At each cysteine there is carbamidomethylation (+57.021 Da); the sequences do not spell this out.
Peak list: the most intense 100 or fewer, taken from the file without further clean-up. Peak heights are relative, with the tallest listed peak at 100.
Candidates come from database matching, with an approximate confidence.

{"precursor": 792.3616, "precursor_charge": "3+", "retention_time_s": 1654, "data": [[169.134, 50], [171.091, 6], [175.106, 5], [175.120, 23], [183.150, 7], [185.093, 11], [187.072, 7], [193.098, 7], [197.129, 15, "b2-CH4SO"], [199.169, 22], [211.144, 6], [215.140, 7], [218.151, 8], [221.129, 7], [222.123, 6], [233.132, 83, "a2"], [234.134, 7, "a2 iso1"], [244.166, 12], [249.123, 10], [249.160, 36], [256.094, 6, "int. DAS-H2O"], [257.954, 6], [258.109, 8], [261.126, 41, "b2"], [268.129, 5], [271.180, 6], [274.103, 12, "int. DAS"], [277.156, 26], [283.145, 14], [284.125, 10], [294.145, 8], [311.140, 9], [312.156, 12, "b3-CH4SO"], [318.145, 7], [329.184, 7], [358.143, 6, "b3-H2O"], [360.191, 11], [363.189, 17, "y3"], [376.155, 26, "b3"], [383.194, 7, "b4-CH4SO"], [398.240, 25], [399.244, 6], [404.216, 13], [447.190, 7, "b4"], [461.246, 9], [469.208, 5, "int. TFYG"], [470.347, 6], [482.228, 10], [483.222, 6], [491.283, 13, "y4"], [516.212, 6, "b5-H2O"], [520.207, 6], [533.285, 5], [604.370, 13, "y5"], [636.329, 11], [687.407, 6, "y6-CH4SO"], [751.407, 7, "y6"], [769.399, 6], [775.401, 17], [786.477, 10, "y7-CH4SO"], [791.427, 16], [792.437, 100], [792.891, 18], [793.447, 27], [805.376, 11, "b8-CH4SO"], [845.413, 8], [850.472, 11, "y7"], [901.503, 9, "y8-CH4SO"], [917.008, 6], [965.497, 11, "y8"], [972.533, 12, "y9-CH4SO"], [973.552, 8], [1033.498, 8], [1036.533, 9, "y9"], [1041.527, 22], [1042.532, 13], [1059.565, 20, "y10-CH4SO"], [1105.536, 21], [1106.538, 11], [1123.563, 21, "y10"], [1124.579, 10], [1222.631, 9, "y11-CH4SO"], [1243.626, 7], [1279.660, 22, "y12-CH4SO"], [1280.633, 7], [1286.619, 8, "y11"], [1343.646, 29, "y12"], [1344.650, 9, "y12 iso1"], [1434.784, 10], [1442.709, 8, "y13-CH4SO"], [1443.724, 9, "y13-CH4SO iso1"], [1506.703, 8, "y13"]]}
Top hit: M(+15.99)LDASSTFYGYSADVM(+15.99)LKSEK - 0.90
Molecular formula: C103H159N23O37S2 | Theoretical neutral mass: 2374.0709 Da | Mass error: -3.3 ppm | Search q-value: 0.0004 | Neutral mass: 2374.063 Da | Order not shown by the fragments: M1-L2, S5-F8, S19-K21

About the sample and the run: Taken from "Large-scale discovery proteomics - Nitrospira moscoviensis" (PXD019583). This sample is of Nitrospira moscoviensis origin. The sample: strain: M-1; genome: NZ_CP011801.1; material: cells; medium: NOB mineral salts medium with nitrite; setting: membrane bioreactor, steady state; extract: membrane protein fraction (DDM solubilised). Digestion of the proteins employed trypsin. Data were collected on Q Exactive.